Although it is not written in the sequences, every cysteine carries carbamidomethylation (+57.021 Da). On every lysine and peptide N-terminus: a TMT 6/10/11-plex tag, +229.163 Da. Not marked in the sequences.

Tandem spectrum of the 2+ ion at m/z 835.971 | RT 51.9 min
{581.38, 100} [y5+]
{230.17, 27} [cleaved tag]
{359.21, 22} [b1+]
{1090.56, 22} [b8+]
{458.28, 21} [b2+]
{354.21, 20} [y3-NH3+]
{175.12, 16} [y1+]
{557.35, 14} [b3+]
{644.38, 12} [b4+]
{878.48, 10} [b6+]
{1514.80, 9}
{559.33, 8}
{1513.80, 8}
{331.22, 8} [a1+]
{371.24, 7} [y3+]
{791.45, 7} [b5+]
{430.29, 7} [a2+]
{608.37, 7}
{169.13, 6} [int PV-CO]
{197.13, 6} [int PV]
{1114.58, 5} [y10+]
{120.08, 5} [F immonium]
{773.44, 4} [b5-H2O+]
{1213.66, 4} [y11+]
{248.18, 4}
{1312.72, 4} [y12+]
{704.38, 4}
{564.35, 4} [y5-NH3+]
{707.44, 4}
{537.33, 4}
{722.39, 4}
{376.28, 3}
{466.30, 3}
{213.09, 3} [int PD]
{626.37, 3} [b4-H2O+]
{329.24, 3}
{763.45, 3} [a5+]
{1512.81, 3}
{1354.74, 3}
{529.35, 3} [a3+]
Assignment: EVVSFSPDPLPVR - 0.99
Modified residues: only the fixed ones
Theoretical neutral mass: 1669.9242 Da
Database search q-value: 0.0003
Protein: Cytosolic endo-beta-N-acetylglucosaminidase (ENGASE, Q8NFI3)
Protein positions: 61-73
Species: Homo sapiens
Observed mass: 1669.927 Da

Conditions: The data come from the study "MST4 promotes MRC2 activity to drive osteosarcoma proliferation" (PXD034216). Sample origin: Homo sapiens. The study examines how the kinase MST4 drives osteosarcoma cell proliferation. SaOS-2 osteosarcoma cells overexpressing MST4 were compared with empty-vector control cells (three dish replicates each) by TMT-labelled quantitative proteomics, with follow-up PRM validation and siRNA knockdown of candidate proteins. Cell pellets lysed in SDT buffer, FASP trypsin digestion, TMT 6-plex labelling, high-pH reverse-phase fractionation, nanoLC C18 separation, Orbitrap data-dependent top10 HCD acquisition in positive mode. The sample: strain: SaOS-2; material: osteosarcoma cells; tmt mix: MST4 overexpression and empty vector control, three replicates each. Enzyme: trypsin. Run on Orbitrap Fusion, fragmented with HCD.